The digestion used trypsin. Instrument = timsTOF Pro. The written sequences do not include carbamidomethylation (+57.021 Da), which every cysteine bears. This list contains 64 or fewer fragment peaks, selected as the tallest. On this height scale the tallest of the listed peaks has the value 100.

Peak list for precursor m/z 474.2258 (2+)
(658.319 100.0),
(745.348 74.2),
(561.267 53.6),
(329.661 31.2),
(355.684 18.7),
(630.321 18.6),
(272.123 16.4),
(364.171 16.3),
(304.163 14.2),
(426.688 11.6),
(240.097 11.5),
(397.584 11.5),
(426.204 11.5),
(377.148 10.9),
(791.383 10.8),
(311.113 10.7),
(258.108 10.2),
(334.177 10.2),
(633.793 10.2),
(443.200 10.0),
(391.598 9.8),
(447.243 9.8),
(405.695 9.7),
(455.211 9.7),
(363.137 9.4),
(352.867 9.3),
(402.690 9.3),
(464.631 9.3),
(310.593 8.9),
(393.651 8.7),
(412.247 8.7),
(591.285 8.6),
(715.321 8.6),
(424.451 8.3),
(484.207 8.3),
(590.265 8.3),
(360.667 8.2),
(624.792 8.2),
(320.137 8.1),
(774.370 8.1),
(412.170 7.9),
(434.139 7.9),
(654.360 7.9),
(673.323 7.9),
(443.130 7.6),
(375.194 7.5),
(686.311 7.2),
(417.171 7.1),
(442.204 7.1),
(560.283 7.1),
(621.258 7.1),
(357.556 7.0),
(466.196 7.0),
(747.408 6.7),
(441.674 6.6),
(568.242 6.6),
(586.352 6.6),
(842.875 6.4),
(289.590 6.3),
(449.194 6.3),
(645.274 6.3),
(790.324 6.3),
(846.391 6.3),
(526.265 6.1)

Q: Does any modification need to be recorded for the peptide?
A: No modification to report.

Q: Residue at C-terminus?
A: The residue is arginine (R).

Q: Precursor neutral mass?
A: Multiplying (m/z − 1.00728) by 2 gives a neutral mass of 946.437 Da.

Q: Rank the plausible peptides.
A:
* TTSPDAAER - 99%

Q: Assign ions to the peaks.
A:
m/z 258.108: int(DAA)
m/z 272.123: b3-H2O
m/z 304.163: y2
m/z 329.661: y6^2
m/z 364.171: y7-H2O^2
m/z 375.194: y3
m/z 484.207: b5-H2O
m/z 561.267: y5
m/z 658.319: y6
m/z 745.348: y7
m/z 846.391: y8

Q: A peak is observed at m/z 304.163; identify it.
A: Ion: y2. m/z: 304.163. Corresponds to the last 2 residues (ER), charge 1+.

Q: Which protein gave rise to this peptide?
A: NADH-ubiquinone oxidoreductase (CCNA_03538, A0A0H3CF78), residues 105 to 113.

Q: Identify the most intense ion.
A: m/z 658.319 is due to y6, that is, the last 6 residues (PDAAER), charge 1+.